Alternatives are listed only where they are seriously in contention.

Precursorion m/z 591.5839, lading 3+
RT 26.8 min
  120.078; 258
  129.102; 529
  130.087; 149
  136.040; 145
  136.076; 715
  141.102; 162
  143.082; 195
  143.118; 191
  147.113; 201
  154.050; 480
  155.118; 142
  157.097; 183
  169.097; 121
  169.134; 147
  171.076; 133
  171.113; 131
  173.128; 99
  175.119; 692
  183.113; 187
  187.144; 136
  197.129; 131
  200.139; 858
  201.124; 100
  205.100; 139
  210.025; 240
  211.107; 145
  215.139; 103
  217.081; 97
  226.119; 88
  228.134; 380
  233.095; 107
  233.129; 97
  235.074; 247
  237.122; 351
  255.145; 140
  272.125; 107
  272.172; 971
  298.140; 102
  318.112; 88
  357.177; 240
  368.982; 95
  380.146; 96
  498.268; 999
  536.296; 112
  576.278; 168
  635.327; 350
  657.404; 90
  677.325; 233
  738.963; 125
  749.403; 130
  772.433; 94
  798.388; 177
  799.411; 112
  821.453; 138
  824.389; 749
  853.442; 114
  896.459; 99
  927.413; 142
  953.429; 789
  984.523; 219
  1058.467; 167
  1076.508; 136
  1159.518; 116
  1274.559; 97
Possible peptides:
  SM(ox)TYDTMEYHPEPR: near certain, 99%
Molecular formula: C75H109N19O27S2; Calculated mass: 1771.7182 Da; Precursor error: +6.6 ppm; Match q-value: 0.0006; Taxon: Candidatus Methylomirabilis; Neutral mass: 1771.730 Da; Residues the ladder does not order: S1-M2, T3-Y4, M7-E8, P11-E12
Interpreted peaks: [(498.268, "y(4)"), (272.172, "y(2)"), (136.076, "immonium Y"), (175.119, "y(1)"), (635.327, "y(5)"), (235.074, "b(2)"), (798.388, "y(6)"), (1058.467, "y(8)"), (255.145, "y(2)-NH3"), (171.076, "b(2)-CH4SO"), (1159.518, "y(9)"), (272.125, "b(3)-CH4SO"), (1274.559, "y(10)"), (380.146, "int TYD"), (318.112, "b(3)-H2O")]

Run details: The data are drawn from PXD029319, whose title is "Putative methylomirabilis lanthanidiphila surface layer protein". Species sampled: Candidatus Methylomirabilis lanthanidiphila. The sample: material: enriched S-layer patches from bioreactor enrichment culture; medium: nitrite mineral medium with methane; extract: S-layer enrichment (SDS boiling, ultracentrifugation). Digested with trypsin. Instrument: Q Exactive.